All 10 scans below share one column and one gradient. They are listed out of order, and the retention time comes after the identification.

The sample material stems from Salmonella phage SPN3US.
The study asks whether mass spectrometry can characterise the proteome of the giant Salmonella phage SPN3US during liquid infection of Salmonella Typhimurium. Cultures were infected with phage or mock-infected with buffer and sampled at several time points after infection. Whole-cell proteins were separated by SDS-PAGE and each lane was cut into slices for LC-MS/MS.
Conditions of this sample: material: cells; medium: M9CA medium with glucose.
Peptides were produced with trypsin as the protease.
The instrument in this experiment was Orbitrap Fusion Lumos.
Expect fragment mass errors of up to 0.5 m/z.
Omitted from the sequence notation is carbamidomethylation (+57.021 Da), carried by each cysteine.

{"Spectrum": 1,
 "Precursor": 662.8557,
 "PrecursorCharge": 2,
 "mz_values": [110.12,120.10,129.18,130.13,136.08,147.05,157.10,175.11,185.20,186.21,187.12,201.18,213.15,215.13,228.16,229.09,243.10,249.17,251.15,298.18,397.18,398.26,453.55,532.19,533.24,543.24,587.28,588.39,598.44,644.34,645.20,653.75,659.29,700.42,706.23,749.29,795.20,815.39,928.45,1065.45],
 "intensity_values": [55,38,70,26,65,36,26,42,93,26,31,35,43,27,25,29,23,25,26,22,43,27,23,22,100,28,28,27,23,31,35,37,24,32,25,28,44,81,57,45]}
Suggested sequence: MQHLDIAELVR 99%
Labelled peaks: [(175.11, "y1"), (587.28, "y5"), (700.42, "y6"), (815.39, "y7"), (928.45, "y8"), (1065.45, "y9"), (533.24, "y9²⁺"), (397.18, "b3"), (157.10, "y1-H2O"), (243.10, "b2-NH3"), (653.75, "precursor-H2O²⁺"), (110.12, "Imm-H")]
RT: 67.3 min

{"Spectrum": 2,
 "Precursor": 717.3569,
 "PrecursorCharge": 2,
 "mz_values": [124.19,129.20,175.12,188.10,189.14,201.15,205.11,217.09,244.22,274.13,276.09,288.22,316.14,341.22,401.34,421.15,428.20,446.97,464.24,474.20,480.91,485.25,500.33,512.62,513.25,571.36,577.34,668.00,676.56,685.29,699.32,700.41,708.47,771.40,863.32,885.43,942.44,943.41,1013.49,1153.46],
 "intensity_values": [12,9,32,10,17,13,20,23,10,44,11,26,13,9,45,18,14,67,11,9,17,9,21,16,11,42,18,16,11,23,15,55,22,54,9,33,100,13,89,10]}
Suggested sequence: SEGM[Oxidation]AGNAEAVILR 99%
Labelled peaks: [(175.12, "y1"), (288.22, "y2"), (401.34, "y3"), (500.33, "y4"), (571.36, "y5"), (700.41, "y6"), (771.40, "y7"), (885.43, "y8"), (942.44, "y9"), (1013.49, "y10"), (217.09, "b2"), (274.13, "b3"), (421.15, "b4"), (863.32, "b9"), (474.20, "b5-H2O"), (189.14, "a2"), (464.24, "a5"), (708.47, "precursor-H2O²⁺"), (943.41, "y9 M+1")]
RT: 47.8 min

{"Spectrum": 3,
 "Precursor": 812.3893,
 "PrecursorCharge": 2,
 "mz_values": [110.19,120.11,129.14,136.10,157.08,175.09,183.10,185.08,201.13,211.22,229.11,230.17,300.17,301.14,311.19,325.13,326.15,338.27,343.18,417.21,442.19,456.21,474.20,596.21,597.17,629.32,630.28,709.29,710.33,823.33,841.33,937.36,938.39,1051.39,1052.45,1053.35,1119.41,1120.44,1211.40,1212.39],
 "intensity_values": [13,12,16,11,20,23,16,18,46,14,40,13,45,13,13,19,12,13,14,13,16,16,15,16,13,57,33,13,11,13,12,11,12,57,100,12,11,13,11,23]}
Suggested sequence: DIALCNDLIEEYR 99%
Labelled peaks: [(175.09, "y1"), (338.27, "y2"), (596.21, "y4"), (709.29, "y5"), (937.36, "y7"), (1051.39, "y8"), (1211.40, "y9"), (229.11, "b2"), (300.17, "b3"), (157.08, "y1-H2O"), (211.22, "b2-H2O"), (201.13, "a2"), (136.10, "Imm-Y")]
RT: 75.5 min

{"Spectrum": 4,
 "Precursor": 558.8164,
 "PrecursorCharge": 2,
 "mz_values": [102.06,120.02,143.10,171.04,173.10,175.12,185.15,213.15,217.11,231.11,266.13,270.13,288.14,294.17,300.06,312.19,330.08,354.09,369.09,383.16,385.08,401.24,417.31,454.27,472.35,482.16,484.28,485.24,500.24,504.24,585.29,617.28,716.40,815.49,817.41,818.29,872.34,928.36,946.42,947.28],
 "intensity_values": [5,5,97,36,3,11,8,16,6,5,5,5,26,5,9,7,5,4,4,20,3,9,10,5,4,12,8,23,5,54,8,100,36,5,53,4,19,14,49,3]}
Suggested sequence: GIETVLSELR 99%
Labelled peaks: [(175.12, "y1"), (288.14, "y2"), (417.31, "y3"), (504.24, "y4"), (617.28, "y5"), (716.40, "y6"), (817.41, "y7"), (946.42, "y8"), (171.04, "b2"), (300.06, "b3"), (401.24, "b4"), (500.24, "b5"), (270.13, "y2-H2O"), (928.36, "y8-H2O"), (383.16, "b4-H2O"), (482.16, "b5-H2O"), (143.10, "a2"), (585.29, "a6"), (818.29, "y7 M+1"), (947.28, "y8 M+1")]
RT: 77.7 min

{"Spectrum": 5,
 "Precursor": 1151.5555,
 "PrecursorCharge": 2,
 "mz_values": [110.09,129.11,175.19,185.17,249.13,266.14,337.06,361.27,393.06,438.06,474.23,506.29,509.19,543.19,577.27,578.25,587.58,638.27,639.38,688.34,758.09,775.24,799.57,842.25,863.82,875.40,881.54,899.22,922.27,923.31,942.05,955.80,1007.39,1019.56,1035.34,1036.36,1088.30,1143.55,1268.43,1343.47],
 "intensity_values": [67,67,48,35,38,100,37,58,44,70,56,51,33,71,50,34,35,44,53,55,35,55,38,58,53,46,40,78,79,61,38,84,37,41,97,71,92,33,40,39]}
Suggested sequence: HQGDVTHFLPDNVHQALMDK 99%
Labelled peaks: [(393.06, "y3"), (506.29, "y4"), (577.27, "y5"), (842.25, "y7"), (266.14, "b2"), (438.06, "b4"), (638.27, "b6"), (775.24, "b7"), (922.27, "b8"), (1035.34, "b9"), (1343.47, "b12-H2O"), (1036.36, "b9 M+1")]
RT: 64.8 min

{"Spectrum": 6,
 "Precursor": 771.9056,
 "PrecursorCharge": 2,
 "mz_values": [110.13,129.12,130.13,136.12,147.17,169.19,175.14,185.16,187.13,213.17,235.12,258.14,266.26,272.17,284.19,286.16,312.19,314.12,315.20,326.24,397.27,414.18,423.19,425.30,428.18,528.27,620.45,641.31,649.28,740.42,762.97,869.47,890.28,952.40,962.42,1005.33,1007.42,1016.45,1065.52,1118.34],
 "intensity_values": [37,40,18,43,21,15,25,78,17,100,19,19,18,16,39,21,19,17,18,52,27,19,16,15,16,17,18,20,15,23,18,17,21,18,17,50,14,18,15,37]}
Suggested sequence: VGEQLM[Oxidation]EVLMLHK 99%
Labelled peaks: [(147.17, "y1"), (284.19, "y2"), (397.27, "y3"), (528.27, "y4"), (641.31, "y5"), (740.42, "y6"), (869.47, "y7"), (1016.45, "y8"), (286.16, "b3"), (414.18, "b4"), (266.26, "y2-H2O"), (620.45, "y10-H2O²⁺"), (129.12, "a2"), (258.14, "a3"), (762.97, "precursor-H2O²⁺"), (110.13, "Imm-H")]
RT: 68.9 min

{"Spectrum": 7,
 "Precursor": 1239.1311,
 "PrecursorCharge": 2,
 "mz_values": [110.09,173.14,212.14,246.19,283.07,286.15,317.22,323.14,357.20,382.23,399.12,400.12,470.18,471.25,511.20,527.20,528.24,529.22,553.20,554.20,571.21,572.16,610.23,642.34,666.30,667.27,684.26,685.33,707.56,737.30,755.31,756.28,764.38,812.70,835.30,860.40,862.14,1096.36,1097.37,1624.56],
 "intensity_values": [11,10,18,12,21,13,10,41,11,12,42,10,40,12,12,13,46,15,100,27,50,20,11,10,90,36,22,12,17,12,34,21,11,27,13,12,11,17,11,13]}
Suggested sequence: [Gln->pyro-Glu]-QVGMATLAVPIHSAEEAFNPNAVK 99%
Labelled peaks: [(246.19, "y2"), (317.22, "y3"), (528.24, "y5"), (642.34, "y6"), (860.40, "y8"), (707.56, "y13²⁺"), (812.70, "y15²⁺"), (862.14, "y16²⁺"), (399.12, "b4"), (470.18, "b5"), (571.21, "b6"), (684.26, "b7"), (755.31, "b8"), (511.20, "y5-NH3"), (382.23, "b4-NH3"), (553.20, "b6-H2O"), (666.30, "b7-H2O"), (737.30, "b8-H2O"), (110.09, "Imm-H"), (400.12, "b4 M+1"), (471.25, "b5 M+1"), (529.22, "y5 M+1"), (572.16, "b6 M+1"), (667.27, "b7-H2O M+1"), (685.33, "b7 M+1"), (756.28, "b8 M+1")]
RT: 97.5 min

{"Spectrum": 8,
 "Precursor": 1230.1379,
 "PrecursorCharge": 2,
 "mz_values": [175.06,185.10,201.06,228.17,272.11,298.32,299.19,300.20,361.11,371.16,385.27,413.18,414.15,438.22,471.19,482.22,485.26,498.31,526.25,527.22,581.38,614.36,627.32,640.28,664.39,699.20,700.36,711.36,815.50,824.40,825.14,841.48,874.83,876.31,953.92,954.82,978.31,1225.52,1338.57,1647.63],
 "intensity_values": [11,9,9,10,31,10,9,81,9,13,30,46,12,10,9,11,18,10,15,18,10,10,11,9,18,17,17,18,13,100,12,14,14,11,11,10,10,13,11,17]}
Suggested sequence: ALDILNATPPDVFNHNLENVPR 99%
Labelled peaks: [(175.06, "y1"), (371.16, "y3"), (485.26, "y4"), (614.36, "y5"), (841.48, "y7"), (978.31, "y8"), (1338.57, "y11"), (1647.63, "y14"), (874.83, "y15²⁺"), (185.10, "b2"), (300.20, "b3"), (413.18, "b4"), (526.25, "b5"), (640.28, "b6"), (711.36, "b7"), (815.50, "y14-H2O²⁺"), (385.27, "a4"), (498.31, "a5"), (272.11, "y2 or a3"), (824.40, "y14²⁺ or y7-NH3"), (414.15, "b4 M+1")]
RT: 84.2 min

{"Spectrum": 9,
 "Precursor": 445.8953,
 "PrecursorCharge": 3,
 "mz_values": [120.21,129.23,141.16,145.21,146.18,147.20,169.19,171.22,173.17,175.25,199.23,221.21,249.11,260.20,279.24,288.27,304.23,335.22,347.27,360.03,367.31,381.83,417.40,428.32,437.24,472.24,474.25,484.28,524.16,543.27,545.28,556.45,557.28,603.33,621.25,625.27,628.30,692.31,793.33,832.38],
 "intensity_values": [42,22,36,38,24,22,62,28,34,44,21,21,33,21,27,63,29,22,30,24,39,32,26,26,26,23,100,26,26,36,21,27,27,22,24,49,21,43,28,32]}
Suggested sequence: ATPAVGFAM[Oxidation]GLER 99%
Labelled peaks: [(175.25, "y1"), (304.23, "y2"), (417.40, "y3"), (474.25, "y4"), (621.25, "y5"), (692.31, "y6"), (173.17, "b2"), (249.11, "b6²⁺"), (603.33, "y5-H2O"), (145.21, "a2"), (120.21, "Imm-F")]
RT: 56.5 min

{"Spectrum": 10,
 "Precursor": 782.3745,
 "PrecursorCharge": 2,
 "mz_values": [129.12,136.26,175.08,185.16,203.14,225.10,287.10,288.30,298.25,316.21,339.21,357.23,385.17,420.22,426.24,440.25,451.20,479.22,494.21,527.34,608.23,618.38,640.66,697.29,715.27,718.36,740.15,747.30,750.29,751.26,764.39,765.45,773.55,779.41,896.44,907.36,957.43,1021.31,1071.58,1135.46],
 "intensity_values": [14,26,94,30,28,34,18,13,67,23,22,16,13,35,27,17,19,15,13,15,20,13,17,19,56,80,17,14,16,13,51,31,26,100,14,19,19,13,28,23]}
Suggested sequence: TTLLNNQPM[Oxidation]DTGSR 99%
Labelled peaks: [(420.22, "y4"), (779.41, "y7"), (907.36, "y8"), (1021.31, "y9"), (1135.46, "y10"), (203.14, "b2"), (316.21, "b3"), (185.16, "b2-H2O"), (298.25, "b3-H2O"), (175.08, "y1 or a2"), (773.55, "precursor-H2O²⁺")]
RT: 42.8 min